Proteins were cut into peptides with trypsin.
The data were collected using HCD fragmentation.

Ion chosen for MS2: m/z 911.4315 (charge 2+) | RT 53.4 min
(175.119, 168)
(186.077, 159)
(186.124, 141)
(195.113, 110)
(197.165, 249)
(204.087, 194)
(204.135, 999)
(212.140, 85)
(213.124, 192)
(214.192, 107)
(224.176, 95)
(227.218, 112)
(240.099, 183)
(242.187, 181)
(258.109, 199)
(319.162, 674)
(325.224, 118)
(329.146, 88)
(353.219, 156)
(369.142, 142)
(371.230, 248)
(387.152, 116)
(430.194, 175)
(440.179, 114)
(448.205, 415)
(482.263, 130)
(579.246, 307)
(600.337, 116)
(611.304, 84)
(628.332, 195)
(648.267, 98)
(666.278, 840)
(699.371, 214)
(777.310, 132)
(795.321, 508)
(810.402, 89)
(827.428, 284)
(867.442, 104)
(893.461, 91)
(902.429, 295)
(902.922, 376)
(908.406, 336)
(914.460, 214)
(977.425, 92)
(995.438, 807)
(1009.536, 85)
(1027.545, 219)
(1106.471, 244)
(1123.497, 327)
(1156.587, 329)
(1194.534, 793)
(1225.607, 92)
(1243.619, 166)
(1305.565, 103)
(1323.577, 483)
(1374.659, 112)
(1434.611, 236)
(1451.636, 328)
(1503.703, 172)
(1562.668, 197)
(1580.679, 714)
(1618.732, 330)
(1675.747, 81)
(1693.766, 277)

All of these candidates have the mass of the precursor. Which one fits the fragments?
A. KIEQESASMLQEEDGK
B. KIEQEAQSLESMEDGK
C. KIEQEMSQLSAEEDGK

The answer is B.

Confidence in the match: secure, 99%
Fragment matches: 186.12 = y2-H2O, 204.14 = y2, 214.19 = a2, 224.18 = b2-H2O, 240.10 = EQ-H2O internal, 242.19 = b2, 258.11 = EQ internal, 319.16 = y3, 329.15 = QEA internal, 353.22 = b3-H2O, 369.14 = EQE-H2O internal, 371.23 = b3, 387.15 = EQE internal, 430.19 = y4-H2O, 448.21 = y4, 482.26 = b4-NH3, 579.25 = y5, 600.34 = a5, 611.30 = b5-NH3, 628.33 = b5, 648.27 = y6-H2O, 666.28 = y6, 699.37 = b6, 777.31 = y7-H2O, 795.32 = y7, 810.40 = b7-NH3, 827.43 = b7, 902.43 = p-H2O^2+, 902.92 = p-NH3^2+, 908.41 = y8, 914.46 = b8, 977.43 = y9-H2O, 995.44 = y9, 1009.54 = b9-H2O, 1027.55 = b9, 1106.47 = y10-NH3, 1123.50 = y10, 1156.59 = b10, 1194.53 = y11, 1225.61 = b11-H2O, 1243.62 = b11, 1305.57 = y12-H2O, 1323.58 = y12, 1374.66 = b12, 1434.61 = y13-NH3, 1451.64 = y13, 1503.70 = b13, 1562.67 = y14-H2O, 1580.68 = y14, 1618.73 = b14, 1675.75 = b15, 1693.77 = y15